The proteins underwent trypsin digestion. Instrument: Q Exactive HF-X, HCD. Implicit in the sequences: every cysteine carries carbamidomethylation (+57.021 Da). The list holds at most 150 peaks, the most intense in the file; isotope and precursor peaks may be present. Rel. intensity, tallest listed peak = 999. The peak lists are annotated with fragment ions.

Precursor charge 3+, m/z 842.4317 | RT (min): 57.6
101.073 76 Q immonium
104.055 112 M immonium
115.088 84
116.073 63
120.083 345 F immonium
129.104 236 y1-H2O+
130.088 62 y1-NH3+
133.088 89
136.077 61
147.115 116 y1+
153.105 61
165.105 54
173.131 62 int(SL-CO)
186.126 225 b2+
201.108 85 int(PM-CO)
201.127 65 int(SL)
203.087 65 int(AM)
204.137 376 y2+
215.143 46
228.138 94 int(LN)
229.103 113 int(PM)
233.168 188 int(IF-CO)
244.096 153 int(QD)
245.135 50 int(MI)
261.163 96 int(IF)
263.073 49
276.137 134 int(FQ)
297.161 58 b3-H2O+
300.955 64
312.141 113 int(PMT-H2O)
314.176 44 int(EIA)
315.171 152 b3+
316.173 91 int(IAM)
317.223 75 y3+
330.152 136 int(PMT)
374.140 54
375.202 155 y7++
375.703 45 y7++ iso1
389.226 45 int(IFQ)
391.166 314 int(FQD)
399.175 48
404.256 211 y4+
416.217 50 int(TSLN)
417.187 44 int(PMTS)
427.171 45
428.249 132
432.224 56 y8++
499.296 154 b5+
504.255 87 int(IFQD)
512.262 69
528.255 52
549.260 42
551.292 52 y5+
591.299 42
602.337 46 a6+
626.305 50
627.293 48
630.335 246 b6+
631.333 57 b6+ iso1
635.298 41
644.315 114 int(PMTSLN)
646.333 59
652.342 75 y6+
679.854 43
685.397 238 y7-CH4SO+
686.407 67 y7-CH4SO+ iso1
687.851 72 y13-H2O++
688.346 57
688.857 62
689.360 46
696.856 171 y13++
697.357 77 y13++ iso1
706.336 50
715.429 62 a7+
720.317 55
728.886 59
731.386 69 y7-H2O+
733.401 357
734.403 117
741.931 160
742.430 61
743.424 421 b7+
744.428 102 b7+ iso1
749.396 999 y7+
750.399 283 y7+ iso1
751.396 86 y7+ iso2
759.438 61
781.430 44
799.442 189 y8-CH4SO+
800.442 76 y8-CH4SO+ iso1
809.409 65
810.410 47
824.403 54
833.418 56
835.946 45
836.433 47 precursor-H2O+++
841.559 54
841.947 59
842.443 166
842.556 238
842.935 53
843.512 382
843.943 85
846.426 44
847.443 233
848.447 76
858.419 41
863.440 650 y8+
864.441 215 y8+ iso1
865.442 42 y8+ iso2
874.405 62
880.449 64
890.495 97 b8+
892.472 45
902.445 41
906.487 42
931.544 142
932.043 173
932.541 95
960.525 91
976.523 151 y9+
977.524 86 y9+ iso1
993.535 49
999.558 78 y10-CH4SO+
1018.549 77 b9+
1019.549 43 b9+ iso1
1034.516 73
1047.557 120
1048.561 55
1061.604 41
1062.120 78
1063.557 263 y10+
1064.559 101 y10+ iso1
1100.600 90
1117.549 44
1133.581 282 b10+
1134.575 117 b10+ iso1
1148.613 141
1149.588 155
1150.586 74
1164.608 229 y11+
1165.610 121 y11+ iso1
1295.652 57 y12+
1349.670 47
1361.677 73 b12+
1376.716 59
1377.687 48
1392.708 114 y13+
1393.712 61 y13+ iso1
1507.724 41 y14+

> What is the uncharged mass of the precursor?
From (m/z − 1.00728) × 3 we get 2524.273 Da.

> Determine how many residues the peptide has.
Its length is 23 residues.

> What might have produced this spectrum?
  GKEIAMIFQDPMTSLNPTM[Oxidation]SIGK	99%

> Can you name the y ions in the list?
y1, y2, y3, y4, y5, y6, y7, y8, y9, y10, y11, y12, y13 and y14.

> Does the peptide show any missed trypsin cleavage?
missed=1; after K2.